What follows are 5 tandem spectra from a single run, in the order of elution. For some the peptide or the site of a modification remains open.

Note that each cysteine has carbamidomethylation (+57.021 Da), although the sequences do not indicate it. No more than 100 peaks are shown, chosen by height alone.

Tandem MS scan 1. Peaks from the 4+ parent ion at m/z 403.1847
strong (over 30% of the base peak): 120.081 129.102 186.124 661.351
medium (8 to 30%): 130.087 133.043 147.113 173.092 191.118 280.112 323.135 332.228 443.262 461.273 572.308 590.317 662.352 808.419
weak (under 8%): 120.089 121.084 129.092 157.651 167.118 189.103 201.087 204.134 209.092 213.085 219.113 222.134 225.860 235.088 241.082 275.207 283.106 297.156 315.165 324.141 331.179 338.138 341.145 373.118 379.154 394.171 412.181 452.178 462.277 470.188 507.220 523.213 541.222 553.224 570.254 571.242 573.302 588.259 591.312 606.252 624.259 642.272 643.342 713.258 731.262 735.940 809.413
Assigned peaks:
mz,ion
147.113,y1 +K
275.207,y2 +K
332.228,y3 +G
461.273,y4 +E
590.317,y5 +E
661.351,y6 +A
331.179,y6^2
808.419,y7 +F
412.181,b4
541.222,b5 +E
642.272,b6 +T
129.102,y1-H2O
130.087,y1-NH3
443.262,y4-H2O
222.134,y4-H2O^2
572.308,y5-H2O
643.342,y6-H2O
394.171,b4-H2O
523.213,b5-H2O
624.259,b6-H2O
173.092,int(AE-CO)
186.124,int(GK)
191.118,int(FA-CO)
201.087,int(AE)
219.113,int(FA)
297.156,int(EGK-H2O)
315.165,int(EGK)
341.145,int(D[Dehydrated]DK)
470.188,int(D[Dehydrated]DKE)
120.081,immonium F
133.043,immonium C(cam)
121.084,immonium F iso1
462.277,y4 iso1
662.352,y6 iso1
Sequences that fit:
- AD[Dehydrated]DKETCFAEEGKK (0.40)
- ADD[Dehydrated]KETCFAEEGKK (0.40)
- ADDKE[Dehydrated]TCFAEEGKK (0.05)
These differ only in where the modification sits.
Source protein: Albumin (ALB, P02768) | Taxon: Homo sapiens | Precursor neutral mass: 1608.710 Da

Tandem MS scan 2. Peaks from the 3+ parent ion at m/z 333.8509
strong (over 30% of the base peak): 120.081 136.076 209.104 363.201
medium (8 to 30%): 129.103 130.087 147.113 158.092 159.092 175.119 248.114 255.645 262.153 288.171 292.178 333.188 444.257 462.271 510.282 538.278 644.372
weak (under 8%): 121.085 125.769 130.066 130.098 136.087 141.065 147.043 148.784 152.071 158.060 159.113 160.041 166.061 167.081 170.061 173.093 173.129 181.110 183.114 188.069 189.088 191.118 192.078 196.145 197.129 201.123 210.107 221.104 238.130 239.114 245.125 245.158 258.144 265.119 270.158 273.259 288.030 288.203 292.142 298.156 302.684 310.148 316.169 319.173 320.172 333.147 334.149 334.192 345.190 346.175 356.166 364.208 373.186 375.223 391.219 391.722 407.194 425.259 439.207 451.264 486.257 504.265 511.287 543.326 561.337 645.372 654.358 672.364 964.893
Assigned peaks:
mz,ion
175.119,y1 +R
262.153,y2 +S
363.201,y3 +T
462.271,y4 +V
561.337,y5 +V
644.372,y6 +T[Dehydrated]
391.219,y7^2 +H
356.166,b3 +FAH
439.207,b4 +T[Dehydrated]
538.278,b5 +V
319.173,b6^2 +V
158.092,y1-NH3
245.125,y2-NH3
345.190,y3-H2O
346.175,y3-NH3
444.257,y4-H2O
543.326,y5-H2O
191.118,a2
510.282,a5
173.129,int(VT-CO)
181.110,int(AH-CO)
183.114,int(T[Dehydrated]V)
189.088,int(TS)
201.123,int(VT)
209.104,int(AH)
221.104,int(HT[Dehydrated])
292.142,int(AHT[Dehydrated])
320.172,int(HT[Dehydrated]V)
120.081,immonium F
121.085,immonium F iso1
210.107,int(AH) iso1
364.208,y3 iso1
391.722,y7^2 iso1
511.287,a5 iso1
645.372,y6 iso1
Sequences that fit:
- FAHT[Dehydrated]VVTSR (0.90)
Calculated monoisotopic mass: 998.5298 Da | Precursor error: +1.1 ppm | Intensity explained: 56% | Source protein: Inter-alpha-trypsin inhibitor heavy chain H4 (ITIH4, Q14624) | Taxon: Homo sapiens | Precursor neutral mass: 998.531 Da

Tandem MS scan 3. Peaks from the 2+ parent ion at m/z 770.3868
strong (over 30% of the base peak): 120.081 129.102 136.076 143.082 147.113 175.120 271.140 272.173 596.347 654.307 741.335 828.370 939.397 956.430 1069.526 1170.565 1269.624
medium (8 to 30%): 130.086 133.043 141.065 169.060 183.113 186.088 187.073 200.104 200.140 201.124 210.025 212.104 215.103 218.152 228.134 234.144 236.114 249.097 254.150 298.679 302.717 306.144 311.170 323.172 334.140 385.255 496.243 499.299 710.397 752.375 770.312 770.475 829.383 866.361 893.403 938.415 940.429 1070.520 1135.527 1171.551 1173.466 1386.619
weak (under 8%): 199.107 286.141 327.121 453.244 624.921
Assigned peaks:
mz,ion
147.113,y1 +K
234.144,y2 +S
496.243,y4 +FS[Formyl]
654.307,y6 +GT
741.335,y7 +S
828.370,y8 +S
956.430,y9 +Q
1069.526,y10 +I
1170.565,y11 +T
1269.624,y12 +V
143.082,b2 +AA
271.140,b3 +Q
129.102,y1-H2O
130.086,y1-NH3
938.415,y9-H2O
939.397,y9-NH3
453.244,b5-H2O
183.113,int(VT-H2O)
200.104,int(AQ)
200.140,int(QV-CO)
201.124,int(VT)
228.134,int(QV)
306.144,int(GTF)
120.081,immonium F
1070.520,y10 iso1
Sequences that fit:
- AAQVTIQSSGTFS[Formyl]SK (0.70)
- AAQVTIQSSGTFSS[Formyl]K (0.10)
These differ only in where the modification sits.
Source protein: Alpha-2-macroglobulin (A2M, P01023) | Taxon: Homo sapiens | Precursor neutral mass: 1538.759 Da

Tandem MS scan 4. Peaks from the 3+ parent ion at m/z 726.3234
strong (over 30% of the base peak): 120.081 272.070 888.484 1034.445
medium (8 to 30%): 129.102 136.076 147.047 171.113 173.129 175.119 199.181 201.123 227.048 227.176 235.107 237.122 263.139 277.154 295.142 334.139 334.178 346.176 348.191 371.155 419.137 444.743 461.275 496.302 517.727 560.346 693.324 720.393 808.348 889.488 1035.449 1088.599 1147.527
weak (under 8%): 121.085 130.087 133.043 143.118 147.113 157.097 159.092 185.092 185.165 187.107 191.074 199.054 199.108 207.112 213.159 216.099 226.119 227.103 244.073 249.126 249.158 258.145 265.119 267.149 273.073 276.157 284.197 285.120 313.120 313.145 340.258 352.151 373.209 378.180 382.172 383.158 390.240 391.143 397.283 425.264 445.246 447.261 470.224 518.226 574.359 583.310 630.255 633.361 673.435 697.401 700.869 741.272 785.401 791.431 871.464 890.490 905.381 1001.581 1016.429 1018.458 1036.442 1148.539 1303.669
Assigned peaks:
mz,ion
147.113,y1 +K
276.157,y2 +E
267.149,y4^2 +KE
693.324,y5 +C
808.348,y6 +D
1034.445,y8 +PE
517.727,y8^2
1147.527,y9 +L
272.070,b2 +CQ[Ammonia-loss]
419.137,b3 +F
129.102,y1-H2O
130.087,y1-NH3
258.145,y2-H2O
1016.429,y8-H2O
133.043,a1
244.073,a2
391.143,a3
334.139,int(TYS-H2O)
352.151,int(TYS)
630.255,int(PEDCK)
120.081,immonium F
136.076,immonium Y
121.085,immonium F iso1
273.073,b2 iso1
518.226,y8^2 iso1
1035.449,y8 iso1
1148.539,y9 iso1
Sequences that fit:
- CQ[Ammonia-loss]FFTYSLLPEDCKEEK (0.75)
Precursor neutral mass: 2175.948 Da

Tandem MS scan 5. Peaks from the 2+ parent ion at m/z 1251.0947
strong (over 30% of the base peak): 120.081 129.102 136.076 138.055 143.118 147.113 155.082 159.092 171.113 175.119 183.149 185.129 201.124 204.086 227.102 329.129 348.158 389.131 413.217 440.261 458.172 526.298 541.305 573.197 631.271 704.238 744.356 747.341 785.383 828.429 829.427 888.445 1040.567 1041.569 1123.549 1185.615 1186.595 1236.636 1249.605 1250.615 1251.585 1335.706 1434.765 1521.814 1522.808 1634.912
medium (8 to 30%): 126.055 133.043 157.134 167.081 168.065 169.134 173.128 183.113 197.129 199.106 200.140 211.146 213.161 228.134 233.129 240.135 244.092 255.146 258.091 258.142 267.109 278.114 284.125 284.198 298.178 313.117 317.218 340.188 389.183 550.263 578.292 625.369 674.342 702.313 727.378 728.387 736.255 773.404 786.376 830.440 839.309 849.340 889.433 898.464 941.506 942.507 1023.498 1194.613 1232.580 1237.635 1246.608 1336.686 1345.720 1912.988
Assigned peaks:
mz,ion
147.113,y1 +K
413.217,y3 +HE
526.298,y4 +L
625.369,y5 +V
785.383,y6 +C
898.464,y7 +L
1123.549,y9 +N[Ammonia-loss]Q
1236.636,y10 +L
1335.706,y11 +V
1434.765,y12 +V
1521.814,y13 +S
1634.912,y14 +L
1912.988,y16 +DY
389.131,b3 +MPC
704.238,b6 +AED
129.102,y1-H2O
258.142,y2-H2O
329.129,int(PCA)
458.172,int(PCAE)
573.197,int(PCAED)
736.255,int(PCAEDY)
133.043,immonium C(cam)
136.076,immonium Y
1237.635,y10 iso1
1522.808,y13 iso1
Sequences that fit:
- MPCAEDYLSVVLN[Ammonia-loss]QLCVLHEK (0.55)
- MPCAEDYLSVVLNQ[Ammonia-loss]LCVLHEK (0.20)
These differ only in where the modification sits.
Precursor neutral mass: 2500.175 Da

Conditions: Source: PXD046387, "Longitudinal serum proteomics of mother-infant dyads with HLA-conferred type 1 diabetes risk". Sample from Homo sapiens. Sample conditions: material: serum; clinical group: HLA-conferred type 1 diabetes risk. The digestion used trypsin. Acquisition details: instrument Q Exactive HF, fragmentation HCD.